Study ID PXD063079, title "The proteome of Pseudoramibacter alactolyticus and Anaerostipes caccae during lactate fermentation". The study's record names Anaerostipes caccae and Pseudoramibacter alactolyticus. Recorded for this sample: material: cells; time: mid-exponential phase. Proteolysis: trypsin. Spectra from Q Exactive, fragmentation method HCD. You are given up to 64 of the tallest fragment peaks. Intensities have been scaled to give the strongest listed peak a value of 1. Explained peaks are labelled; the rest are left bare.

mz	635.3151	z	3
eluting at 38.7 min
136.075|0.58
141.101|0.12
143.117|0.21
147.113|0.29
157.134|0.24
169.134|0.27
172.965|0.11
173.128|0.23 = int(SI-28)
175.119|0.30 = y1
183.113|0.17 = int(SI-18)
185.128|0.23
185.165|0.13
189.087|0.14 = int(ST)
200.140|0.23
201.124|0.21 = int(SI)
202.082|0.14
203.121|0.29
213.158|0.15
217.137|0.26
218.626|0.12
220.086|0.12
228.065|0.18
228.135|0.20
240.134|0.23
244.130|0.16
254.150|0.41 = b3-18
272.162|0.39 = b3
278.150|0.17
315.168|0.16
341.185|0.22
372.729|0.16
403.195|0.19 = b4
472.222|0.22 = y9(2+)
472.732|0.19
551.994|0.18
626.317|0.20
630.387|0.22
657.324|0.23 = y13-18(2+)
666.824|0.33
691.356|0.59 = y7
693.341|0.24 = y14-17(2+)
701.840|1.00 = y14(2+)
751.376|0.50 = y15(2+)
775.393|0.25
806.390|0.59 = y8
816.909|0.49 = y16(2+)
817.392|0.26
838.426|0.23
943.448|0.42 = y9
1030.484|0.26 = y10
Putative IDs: {"ASIMVASTLSHN(deam)GLTGMGR": "highly likely"}
Formula: C78H134N24O27S2; Monoisotopic mass: 1902.9292 Da; Matched intensity: 49%; From protein: Alcohol dehydrogenase, iron-dependent (ANACAC_01604, B0MDG1); Residues: 249-267